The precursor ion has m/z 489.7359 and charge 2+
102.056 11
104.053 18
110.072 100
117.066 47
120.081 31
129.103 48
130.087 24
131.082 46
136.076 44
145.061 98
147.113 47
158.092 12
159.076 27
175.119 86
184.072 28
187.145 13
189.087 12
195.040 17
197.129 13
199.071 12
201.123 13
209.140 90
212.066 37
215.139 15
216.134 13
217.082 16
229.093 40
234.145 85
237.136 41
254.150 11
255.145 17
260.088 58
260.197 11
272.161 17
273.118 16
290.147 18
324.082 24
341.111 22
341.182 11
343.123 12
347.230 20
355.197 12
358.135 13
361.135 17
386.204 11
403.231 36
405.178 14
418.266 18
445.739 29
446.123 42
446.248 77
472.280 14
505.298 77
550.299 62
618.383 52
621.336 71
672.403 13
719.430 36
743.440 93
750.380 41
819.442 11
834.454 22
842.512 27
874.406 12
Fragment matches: none
Best candidate: no peptide assigned

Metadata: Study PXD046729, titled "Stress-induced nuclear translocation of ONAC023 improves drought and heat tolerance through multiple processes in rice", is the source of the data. The sample comes from Oryza sativa. Sample conditions: strain: Zhonghua 11 (japonica); material: seedlings; extract: anti-FLAG immunoprecipitation, in-gel trypsin digest. Data were collected on LTQ Orbitrap Velos.